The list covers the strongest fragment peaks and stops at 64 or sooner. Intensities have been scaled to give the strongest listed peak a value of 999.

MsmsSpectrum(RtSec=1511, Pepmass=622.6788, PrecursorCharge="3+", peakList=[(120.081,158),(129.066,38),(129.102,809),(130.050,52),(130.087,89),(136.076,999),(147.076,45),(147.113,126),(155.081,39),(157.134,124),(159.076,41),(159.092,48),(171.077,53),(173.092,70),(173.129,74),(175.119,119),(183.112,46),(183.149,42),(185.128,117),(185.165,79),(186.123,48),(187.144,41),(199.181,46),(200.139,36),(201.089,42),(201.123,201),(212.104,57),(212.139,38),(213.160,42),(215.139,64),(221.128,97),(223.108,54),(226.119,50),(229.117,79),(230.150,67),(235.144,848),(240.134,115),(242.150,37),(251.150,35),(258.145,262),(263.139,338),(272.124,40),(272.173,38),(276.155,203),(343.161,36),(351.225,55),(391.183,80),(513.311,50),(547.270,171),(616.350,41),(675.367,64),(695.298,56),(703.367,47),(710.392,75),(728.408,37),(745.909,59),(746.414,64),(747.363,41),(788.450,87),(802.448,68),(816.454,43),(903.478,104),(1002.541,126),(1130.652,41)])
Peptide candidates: {"YVIATSTKVDLKGVDEK": 0.99}
Chemical formula: C83H140N20O28; Precursor mass error: -0.0 ppm; Share of listed intensity explained: 76%; Bonds covered: 13 of 16; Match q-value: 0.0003; Residues the ladder does not order: Y1-V2, T5-S6, G13-V14
Annotated peaks: 129.10: y(1)-H2O | 130.09: y(1)-NH3 | 136.08: imm Y | 147.11: y(1) | 155.08: internal AT-H2O | 157.13: internal IA-CO | 173.09: internal AT | 185.13: internal IA | 185.17: internal VI-CO | 186.12: internal KG | 201.12: internal DL-CO | 212.14: internal TK-H2O | 213.16: internal VI | 229.12: internal DL | 230.15: internal TK | 235.14: a(2) | 258.15: y(2)-H2O | 263.14: b(2) | 272.12: internal GVD | 276.16: y(2) | 391.18: y(3) | 547.27: y(5) | 616.35: y(11)++ | 675.37: y(6) | 710.39: y(13)++ | 745.91: y(14)++ | 746.41: y(14)++ isotope | 788.45: y(7) | 802.45: y(15)++ | 903.48: y(8) | 1002.54: y(9) | 1130.65: y(10)

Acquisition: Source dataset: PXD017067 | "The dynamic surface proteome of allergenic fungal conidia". Sample conditions: organism: Alternaria alternata; material: resting conidia. The peptides result from digestion with trypsin. For these measurements the instrument was Q Exactive.